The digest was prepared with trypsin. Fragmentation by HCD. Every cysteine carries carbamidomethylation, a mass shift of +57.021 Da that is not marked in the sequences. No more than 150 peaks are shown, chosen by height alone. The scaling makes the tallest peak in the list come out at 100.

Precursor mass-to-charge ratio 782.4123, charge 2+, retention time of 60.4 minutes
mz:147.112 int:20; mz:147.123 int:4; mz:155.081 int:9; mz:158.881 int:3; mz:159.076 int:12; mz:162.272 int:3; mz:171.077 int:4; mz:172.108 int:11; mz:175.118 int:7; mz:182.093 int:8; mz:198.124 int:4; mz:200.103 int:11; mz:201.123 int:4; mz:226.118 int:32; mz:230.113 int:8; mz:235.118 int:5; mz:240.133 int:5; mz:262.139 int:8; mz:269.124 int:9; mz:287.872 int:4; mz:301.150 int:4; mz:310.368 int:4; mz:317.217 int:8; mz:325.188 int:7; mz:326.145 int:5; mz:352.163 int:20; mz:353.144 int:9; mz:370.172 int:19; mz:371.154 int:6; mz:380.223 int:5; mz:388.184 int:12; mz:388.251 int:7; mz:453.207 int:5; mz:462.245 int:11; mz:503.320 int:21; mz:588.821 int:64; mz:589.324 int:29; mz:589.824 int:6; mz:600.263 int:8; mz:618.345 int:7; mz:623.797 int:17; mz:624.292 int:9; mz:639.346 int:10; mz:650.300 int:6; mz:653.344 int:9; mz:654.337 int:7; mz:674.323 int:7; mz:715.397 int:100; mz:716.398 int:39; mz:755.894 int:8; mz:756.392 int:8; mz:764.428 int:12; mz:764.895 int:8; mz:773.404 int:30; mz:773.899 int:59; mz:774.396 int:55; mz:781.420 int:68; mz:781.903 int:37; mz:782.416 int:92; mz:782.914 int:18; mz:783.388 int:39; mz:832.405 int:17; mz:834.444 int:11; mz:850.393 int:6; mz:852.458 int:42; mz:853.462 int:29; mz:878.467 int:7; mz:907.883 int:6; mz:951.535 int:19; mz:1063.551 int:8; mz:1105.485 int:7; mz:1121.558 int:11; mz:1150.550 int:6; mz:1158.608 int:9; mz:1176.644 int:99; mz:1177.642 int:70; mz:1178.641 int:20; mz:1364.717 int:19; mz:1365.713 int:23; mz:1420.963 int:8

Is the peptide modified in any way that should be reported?
No.

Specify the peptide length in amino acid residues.
Its length is 15 residues.

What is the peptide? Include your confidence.
QASTPQVHPDLSGVK (prob. 99%)

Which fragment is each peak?
y1+ +K (147.11), y5+ (503.32), y6+ +D (618.35), y7+ +P (715.40), y8+ +H (852.46), y9+ +V (951.54), y11+ +PQ (1176.64), y11++ (588.82), y12++ +T (639.35), y13+ +S (1364.72), b2+ +QA (200.10), b4+ +ST (388.18), y8-H2O+ (834.44), b2-H2O+ (182.09), b3-H2O+ (269.12), b4-H2O+ (370.17), b4-NH3+ (371.15), b8-NH3+ (832.41), a2+ (172.11), p-H2O++ (773.40), p-NH3++ (773.90), int(AS) (159.08), int(PQ-CO) (198.12), int(LS) (201.12), int(PQ) (226.12), int(HP) (235.12), int(PQV) (325.19), int(PQVH) (462.25), int(PQVHPD) (674.32), y11++ isotope (589.32), y11++ 2nd isotope (589.82), y7+ isotope (716.40), p-NH3++ isotope (774.40), y8+ isotope (853.46), y11+ isotope (1177.64), y11+ 2nd isotope (1178.64), y13+ isotope (1365.71)

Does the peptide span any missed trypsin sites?
No, none.

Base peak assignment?
mz=715.397; ion=y7+; description=the last 7 residues (PDLSGVK), charge 1+

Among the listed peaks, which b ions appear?
b2 and b4.

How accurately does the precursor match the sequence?
The calculated m/z is 782.4099, so the error is +3.1 ppm.